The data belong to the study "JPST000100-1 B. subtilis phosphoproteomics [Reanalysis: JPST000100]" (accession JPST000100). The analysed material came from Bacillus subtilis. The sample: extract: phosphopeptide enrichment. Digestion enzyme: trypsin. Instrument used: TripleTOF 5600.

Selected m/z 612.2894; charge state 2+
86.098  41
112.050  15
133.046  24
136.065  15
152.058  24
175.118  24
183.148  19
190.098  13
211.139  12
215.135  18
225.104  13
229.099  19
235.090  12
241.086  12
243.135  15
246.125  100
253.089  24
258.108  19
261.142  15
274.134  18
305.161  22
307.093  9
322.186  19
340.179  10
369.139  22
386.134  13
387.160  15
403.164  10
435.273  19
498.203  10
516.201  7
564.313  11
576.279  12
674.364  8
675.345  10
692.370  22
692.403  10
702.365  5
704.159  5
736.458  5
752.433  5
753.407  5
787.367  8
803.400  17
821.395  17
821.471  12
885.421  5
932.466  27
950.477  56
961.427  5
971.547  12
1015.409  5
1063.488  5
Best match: C(cam)LEEQEIFR - confident
Modified residues: carbamidomethylation on C1 | Chemical formula: C52H82N14O18S | Precursor mass error: -0.8 ppm | Explained intensity: 39% | Protein match: Phosphoenolpyruvate-protein phosphotransferase (ptsI, P08838) | Position in protein: 363-371 | Measured neutral mass: 1222.564 Da | Specificity: one end was not made by the enzyme | Residues the ladder does not order: C1-E3
Ion assignments: {"imm L/I": 86.098, "y1": 175.118, "internal LE": 243.135, "a2": 246.125, "internal EQ": 258.108, "y2-NH3": 305.161, "y2": 322.186, "b3": 403.164, "y3": 435.273, "y4": 564.313, "y5-H2O": 674.364, "y5-NH3": 675.345, "y5": 692.370, "y6-H2O": 803.400}